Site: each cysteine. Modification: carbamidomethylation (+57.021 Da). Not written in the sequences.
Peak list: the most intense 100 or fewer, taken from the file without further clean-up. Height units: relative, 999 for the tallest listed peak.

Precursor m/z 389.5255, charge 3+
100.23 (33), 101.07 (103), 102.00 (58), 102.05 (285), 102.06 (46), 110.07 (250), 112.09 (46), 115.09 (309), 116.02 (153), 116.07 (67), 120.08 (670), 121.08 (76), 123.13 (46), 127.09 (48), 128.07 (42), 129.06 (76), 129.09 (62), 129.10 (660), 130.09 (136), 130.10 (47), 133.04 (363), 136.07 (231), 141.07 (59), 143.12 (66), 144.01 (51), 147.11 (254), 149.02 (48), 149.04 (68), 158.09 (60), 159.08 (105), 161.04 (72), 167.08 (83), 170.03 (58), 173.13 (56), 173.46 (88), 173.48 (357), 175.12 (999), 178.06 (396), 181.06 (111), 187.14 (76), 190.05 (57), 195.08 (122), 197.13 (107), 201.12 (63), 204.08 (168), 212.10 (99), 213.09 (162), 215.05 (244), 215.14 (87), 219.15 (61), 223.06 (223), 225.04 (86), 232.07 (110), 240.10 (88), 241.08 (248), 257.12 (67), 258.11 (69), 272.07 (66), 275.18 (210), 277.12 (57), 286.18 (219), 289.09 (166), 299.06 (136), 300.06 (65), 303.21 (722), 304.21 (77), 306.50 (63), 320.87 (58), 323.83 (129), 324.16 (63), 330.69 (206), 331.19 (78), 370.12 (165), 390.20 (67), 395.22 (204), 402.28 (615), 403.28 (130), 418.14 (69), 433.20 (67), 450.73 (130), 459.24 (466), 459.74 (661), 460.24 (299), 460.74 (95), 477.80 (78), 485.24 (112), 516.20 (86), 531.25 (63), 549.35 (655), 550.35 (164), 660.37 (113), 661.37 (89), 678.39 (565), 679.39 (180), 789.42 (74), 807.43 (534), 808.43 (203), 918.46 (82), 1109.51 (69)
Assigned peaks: [(175.12, "y1"), (303.21, "y2"), (402.28, "y3"), (549.35, "y4"), (275.18, "y4 2+"), (678.39, "y5"), (807.43, "y6"), (232.07, "b2"), (158.09, "y1-NH3"), (286.18, "y2-NH3"), (660.37, "y5-H2O"), (330.69, "y5-H2O 2+"), (789.42, "y6-H2O"), (395.22, "y6-H2O 2+"), (918.46, "y7-NH3"), (459.24, "y7-H2O 2+"), (459.74, "y7-NH3 2+"), (204.08, "a2"), (240.10, "internal QE-H2O"), (258.11, "internal QE"), (277.12, "internal EF"), (289.09, "internal CQ"), (418.14, "internal CQE"), (101.07, "imm(Q)"), (102.05, "imm(E)"), (112.09, "imm(R-NH3)"), (120.08, "imm(F)"), (133.04, "imm(C(cam))"), (121.08, "imm(F) isotope"), (304.21, "y2 isotope"), (331.19, "y5-H2O 2+ isotope"), (403.28, "y3 isotope"), (460.24, "y7-NH3 2+ isotope"), (460.74, "y7-NH3 2+ 2nd isotope"), (550.35, "y4 isotope"), (679.39, "y5 isotope"), (808.43, "y6 isotope")]
Call: ACQEEFVKR
Match confidence: 0.99
Modifications: only the fixed ones; Formula: C49H79N15O16S; Calculated monoisotopic mass: 1165.5550 Da; Share of listed intensity explained: 57%; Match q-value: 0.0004; Neutral mass: 1165.555 Da; Order not fixed by the main ion series: A1-C2

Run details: Organism: Labeo rohita. Sample details: material: intestine tissue; treatment: vehicle (PBS injection); time: 48 hours post infection. Peptides were generated by digestion with trypsin. Fragmentation: HCD; instrument: Orbitrap Fusion.